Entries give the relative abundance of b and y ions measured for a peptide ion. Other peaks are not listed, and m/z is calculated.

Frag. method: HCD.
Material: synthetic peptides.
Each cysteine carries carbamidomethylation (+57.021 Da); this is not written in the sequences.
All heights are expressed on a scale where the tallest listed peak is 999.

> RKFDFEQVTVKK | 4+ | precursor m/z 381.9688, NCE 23
147.113	129 = y1
187.642	47 = y3 2+
216.640	24 = b3 2+
238.166	176 = y4 2+
274.153	247 = b4 2+
275.208	294 = y2
285.203	59 = b2
287.700	71 = y5 2+
317.828	35 = b7 3+
347.687	82 = b5 2+
374.276	317 = y3
384.533	188 = b9 3+
412.208	223 = b6 2+
416.250	47 = y7 2+
432.272	59 = b3
475.324	999 = y4
476.238	823 = b7 2+
489.785	200 = y8 2+
525.772	141 = b8 2+
547.299	176 = b4
574.392	141 = y5
702.451	47 = y6
823.410	82 = b6
951.468	35 = b7

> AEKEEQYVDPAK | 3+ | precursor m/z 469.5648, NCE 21
147.113	80 = y1
201.087	290 = b2
215.618	20 = y4 2+
218.150	30 = y2
265.153	100 = y5 2+
294.137	40 = b5 2+
315.203	969 = y3
329.182	20 = b3
346.684	180 = y6 2+
358.167	370 = b6 2+
410.714	40 = y7 2+
430.230	649 = y4
439.698	260 = b7 2+
458.225	110 = b4
475.235	100 = y8 2+
489.232	60 = b8 2+
529.298	999 = y5
546.746	160 = b9 2+
587.267	160 = b5
603.804	949 = y10 2+
668.325	370 = y11 2+
692.361	819 = y6
715.326	539 = b6
820.420	20 = y7
878.389	290 = b7
1078.505	20 = y9
1092.484	10 = b9

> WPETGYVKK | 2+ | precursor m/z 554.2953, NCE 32
147.113	280 = y1
275.208	180 = y2
284.139	80 = b2
374.276	80 = y3
413.182	70 = b3
461.256	929 = y8 2+
514.230	10 = b4
537.340	20 = y4
594.361	140 = y5
695.409	400 = y6
734.314	30 = b6
824.451	350 = y7
833.383	40 = b7
921.504	999 = y8
961.478	40 = b8

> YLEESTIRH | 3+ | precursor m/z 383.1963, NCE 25
156.077	411 = y1
263.658	78 = y4 2+
277.155	274 = b2
307.174	274 = y5 2+
312.178	294 = y2
371.696	196 = y6 2+
425.262	333 = y3
436.217	783 = y7 2+
492.759	999 = y8 2+
526.310	313 = y4
535.240	39 = b4
613.342	862 = y5
742.384	705 = y6
871.427	235 = y7

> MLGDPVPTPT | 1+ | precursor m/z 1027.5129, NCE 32
217.118	999 = y2
245.132	100 = b2
302.153	30 = b3
318.166	50 = y3
415.219	310 = y4
417.180	260 = b4
514.233	120 = b5
611.340	50 = y6
613.301	250 = b6
710.354	10 = b7
811.402	40 = b8

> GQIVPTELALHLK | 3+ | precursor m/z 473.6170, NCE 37
147.113	140 = y1
186.087	999 = b2
260.197	170 = y2
291.192	20 = y5 2+
299.171	250 = b3
347.734	10 = y6 2+
397.256	370 = y3
462.779	20 = y8 2+
510.340	190 = y4
511.306	310 = y9 2+
560.840	20 = y10 2+
581.377	330 = y5
694.461	250 = y6
823.504	310 = y7
924.551	390 = y8
1021.604	190 = y9
1022.588	90 = b10

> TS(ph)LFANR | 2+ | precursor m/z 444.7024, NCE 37
175.119	180 = y1
254.137	10 = y4 2+
269.053	20 = b2
289.162	90 = y2
360.199	509 = y3
507.267	999 = y4
620.352	80 = y5

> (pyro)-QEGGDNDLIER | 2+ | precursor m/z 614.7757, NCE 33
175.119	839 = y1
241.082	360 = b2
298.103	270 = b3
304.162	999 = y2
355.125	170 = b4
417.246	889 = y3
470.152	130 = b5
530.330	649 = y4
584.195	40 = b6
645.357	460 = y5
699.222	300 = b7
759.400	440 = y6
812.306	50 = b8
874.427	220 = y7
931.448	90 = y8
988.469	120 = y9

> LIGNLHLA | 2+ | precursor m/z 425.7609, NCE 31
203.139	30 = y2
227.175	190 = b2
340.198	549 = y3
398.240	40 = b4
453.282	80 = y4
567.325	30 = y5
624.346	999 = y6
648.383	170 = b6
737.430	240 = y7

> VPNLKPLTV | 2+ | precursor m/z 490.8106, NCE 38
118.086	405 = y1
197.128	216 = b2
219.134	918 = y2
311.171	135 = b3
332.218	122 = y3
424.255	108 = b4
429.271	999 = y4
432.271	95 = b8 2+
441.276	391 = y8 2+
552.350	95 = b5
557.366	472 = y5
649.403	162 = b6
670.450	216 = y6
762.487	27 = b7
784.493	432 = y7
863.535	27 = b8
881.545	67 = y8

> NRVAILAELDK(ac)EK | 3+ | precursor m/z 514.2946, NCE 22
147.113	40 = y1
276.155	50 = y2
277.674	50 = b5 2+
334.216	290 = b6 2+
337.690	140 = y5 2+
369.735	370 = b7 2+
402.211	80 = y6 2+
434.256	270 = b8 2+
437.729	320 = y7 2+
441.257	170 = b4
446.261	100 = y3
490.798	70 = b9 2+
494.271	170 = y8 2+
550.814	10 = y9 2+
554.341	999 = b5
561.288	679 = y4
633.364	20 = b11 2+
667.425	779 = b6
674.372	769 = y5
697.886	20 = b12 2+
738.462	390 = b7
803.415	699 = y6
867.505	410 = b8
874.452	659 = y7
987.536	70 = y8

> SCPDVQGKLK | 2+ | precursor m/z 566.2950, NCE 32
147.113	110 = y1
248.070	400 = b2
260.197	40 = y2
442.764	470 = y8 2+
445.313	80 = y4
522.779	70 = y9 2+
573.372	70 = y5
672.440	160 = y6
787.467	80 = y7
884.520	999 = y8

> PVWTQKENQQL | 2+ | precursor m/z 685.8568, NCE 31
132.102	70 = y1
197.128	999 = b2
260.160	120 = y2
383.208	290 = b3
484.255	180 = b4
502.262	50 = y4
556.280	90 = b9 2+
612.314	200 = b5
620.309	100 = b10 2+
740.409	50 = b6
759.400	260 = y6
869.452	170 = b7
887.458	160 = y7
983.495	80 = b8
988.506	310 = y8
1111.553	140 = b9
1174.585	460 = y9

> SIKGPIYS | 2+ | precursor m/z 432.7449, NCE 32
106.050	969 = y1
201.123	170 = b2
242.150	40 = b5 2+
269.113	999 = y2
329.218	80 = b3
386.240	110 = b4
479.250	210 = y4
483.293	679 = b5
536.271	230 = y5
596.377	729 = b6
664.366	420 = y6
759.440	50 = b7